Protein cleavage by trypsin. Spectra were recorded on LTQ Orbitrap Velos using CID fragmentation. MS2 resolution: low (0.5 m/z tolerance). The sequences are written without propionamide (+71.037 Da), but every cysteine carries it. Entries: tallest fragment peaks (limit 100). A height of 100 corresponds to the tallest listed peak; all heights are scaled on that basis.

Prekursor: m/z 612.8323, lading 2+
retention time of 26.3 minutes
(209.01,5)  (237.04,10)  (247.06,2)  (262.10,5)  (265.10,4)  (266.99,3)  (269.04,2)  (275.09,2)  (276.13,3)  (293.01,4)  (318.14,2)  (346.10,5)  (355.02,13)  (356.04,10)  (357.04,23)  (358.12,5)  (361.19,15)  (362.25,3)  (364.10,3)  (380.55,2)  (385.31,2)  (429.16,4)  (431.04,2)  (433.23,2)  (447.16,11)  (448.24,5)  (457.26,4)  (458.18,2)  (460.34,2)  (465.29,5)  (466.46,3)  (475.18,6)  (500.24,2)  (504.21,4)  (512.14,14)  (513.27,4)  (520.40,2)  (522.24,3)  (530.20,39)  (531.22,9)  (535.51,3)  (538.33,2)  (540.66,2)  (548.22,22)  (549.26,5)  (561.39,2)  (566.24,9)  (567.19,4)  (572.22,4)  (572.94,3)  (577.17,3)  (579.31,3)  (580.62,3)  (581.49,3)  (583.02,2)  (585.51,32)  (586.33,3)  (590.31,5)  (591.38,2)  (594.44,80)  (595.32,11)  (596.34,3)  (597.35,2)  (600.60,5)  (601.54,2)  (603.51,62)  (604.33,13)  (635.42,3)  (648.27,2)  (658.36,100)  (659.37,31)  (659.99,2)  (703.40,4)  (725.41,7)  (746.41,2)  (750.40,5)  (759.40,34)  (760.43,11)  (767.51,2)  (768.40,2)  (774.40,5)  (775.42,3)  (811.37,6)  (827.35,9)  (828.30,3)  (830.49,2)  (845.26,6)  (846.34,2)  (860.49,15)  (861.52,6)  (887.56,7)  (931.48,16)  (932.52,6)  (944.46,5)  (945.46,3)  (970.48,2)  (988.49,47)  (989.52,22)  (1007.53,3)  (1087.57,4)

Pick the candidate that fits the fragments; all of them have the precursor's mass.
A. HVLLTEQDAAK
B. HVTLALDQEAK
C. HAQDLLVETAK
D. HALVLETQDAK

(B)
Matched b and y ions per candidate: 6 for A, 15 for B, 6 for C and 6 for D.

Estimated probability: 0.99
Fragment ions:
603.51,prec-18^2
988.49,y(9)
860.49,b(8)-18
237.04,b(2)
887.56,y(8)
475.18,y(4)
774.40,y(7)
590.31,y(5)
750.40,b(7)
1087.57,y(10)
703.40,y(6)
572.22,y(5)-18
457.26,y(4)-18
1007.53,b(9)
522.24,b(5)
635.42,b(6)
775.42,y(7) isotope
970.48,y(9)-18
433.23,b(4)-18
591.38,y(5) isotope